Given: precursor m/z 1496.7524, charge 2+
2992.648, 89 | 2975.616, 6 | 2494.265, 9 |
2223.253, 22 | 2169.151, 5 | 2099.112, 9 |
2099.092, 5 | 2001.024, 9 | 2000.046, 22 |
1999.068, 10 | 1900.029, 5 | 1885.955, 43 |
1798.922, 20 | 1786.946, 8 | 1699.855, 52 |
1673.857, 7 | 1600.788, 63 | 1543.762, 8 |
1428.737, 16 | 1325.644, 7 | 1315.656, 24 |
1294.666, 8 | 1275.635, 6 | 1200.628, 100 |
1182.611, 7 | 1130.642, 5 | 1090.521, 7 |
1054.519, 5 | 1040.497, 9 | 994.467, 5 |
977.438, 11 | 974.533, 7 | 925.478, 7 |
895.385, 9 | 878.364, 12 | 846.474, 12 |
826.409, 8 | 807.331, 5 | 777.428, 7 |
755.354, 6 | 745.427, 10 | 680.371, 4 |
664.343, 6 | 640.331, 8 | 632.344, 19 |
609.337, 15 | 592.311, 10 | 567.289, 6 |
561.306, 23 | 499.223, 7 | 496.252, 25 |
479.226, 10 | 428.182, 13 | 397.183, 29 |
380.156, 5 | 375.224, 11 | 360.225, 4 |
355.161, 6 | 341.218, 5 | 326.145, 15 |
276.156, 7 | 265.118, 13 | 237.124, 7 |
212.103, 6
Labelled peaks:
ion	m/z
y2 +EK	276.16
y3 +V	375.22
y4 +W	561.31
y5 +A	632.34
y6 +L	745.43
y7 +T	846.47
y8 +Q	974.53
y10 +PE	1200.63
y11 +D	1315.66
y12 +I	1428.74
y13 +D	1543.76
y14 +G	1600.79
y15 +V	1699.86
y16 +V	1798.92
y17 +S	1885.96
y20 +AVL	2169.15
y23 +PNN	2494.27
b2 +TY	265.12
b3 +Y	428.18
b4 +A	499.22
b9	994.47
y10-H2O	1182.61
b7-NH3	807.33
b8-NH3	878.36
b9-NH3	977.44
b10-NH3	1090.52
b12-H2O	1275.64
a2	237.12
internal PN	212.10
internal PNN	326.15
internal PEQ	355.16
internal APNN	397.18
internal PNNAV	496.25
internal PNNAVL	609.34
internal PEQTLA	640.33
Candidate peptides:
1. TYYAPNNAVLSVVGDIDPEQTLAWVEK - secure, 99%
Mods: none
Molecular formula: C136H206N32O44
Calculated mass: 2991.4866 Da
Precursor error: +1.2 ppm
Backbone bonds with an ion: 20 of 26
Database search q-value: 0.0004
Source protein: Protease 3 (ptrA1, A0ABY3YYB7)
Organism: Streptomyces rimosus
Observed mass: 2991.490 Da
Stretches of unproven order: T1-Y2, P5-N7, A8-V9, P18-E19, E26-K27

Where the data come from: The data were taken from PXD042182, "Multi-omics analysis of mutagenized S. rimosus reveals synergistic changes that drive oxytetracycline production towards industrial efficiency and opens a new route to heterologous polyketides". Species of origin: Streptomyces rimosus subsp. rimosus. The sample: material: cells. Proteins were proteolysed with trypsin. Tandem mass spectra were obtained on Q Exactive HF. The software merged each recognised isotope cluster into one peak at charge 1.